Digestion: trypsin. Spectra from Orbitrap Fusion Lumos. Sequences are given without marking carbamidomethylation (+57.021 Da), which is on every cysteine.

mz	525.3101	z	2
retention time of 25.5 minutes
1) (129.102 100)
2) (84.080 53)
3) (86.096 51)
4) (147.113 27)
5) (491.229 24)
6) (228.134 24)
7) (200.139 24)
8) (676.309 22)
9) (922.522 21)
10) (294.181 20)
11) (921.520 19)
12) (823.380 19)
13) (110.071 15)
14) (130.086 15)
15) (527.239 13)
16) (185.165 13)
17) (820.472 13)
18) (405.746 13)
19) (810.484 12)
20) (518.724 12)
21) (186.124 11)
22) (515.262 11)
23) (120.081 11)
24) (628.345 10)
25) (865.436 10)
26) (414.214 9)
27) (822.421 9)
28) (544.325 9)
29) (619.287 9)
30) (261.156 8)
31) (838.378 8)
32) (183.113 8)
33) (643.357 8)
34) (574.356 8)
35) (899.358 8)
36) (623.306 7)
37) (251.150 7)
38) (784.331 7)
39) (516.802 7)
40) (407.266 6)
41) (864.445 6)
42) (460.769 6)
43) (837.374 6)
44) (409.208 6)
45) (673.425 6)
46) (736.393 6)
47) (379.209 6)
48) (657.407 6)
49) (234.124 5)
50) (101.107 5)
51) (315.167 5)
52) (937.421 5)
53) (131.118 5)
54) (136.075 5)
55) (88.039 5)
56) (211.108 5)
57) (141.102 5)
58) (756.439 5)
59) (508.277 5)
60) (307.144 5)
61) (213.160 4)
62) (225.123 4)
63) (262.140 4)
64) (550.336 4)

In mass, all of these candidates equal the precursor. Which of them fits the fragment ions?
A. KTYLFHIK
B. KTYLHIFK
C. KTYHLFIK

Result: B, KTYLHIFK.

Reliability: very strong
Peak assignments:
imm K-17 84.080
imm L/I 86.096
a1 101.107
imm H 110.071
imm F 120.081
y1-18 129.102
y1-17 130.086
imm Y 136.075
y1 147.113
y2 294.181
y3 407.266
internal-YLH 414.214
internal-TYLH 515.262
p-17^2 516.802
y4 544.325
b5 643.357
y5 657.407
b6 756.439
y6 820.472
y7 921.520
y7 13C 922.522
Likely co-fragmented peptide: INFGGAPSCK (2+, m/z 525.76): b2 228.134, y2 307.144, y4 491.229, y6 619.287, y7 676.309, y8 823.380, y9 937.421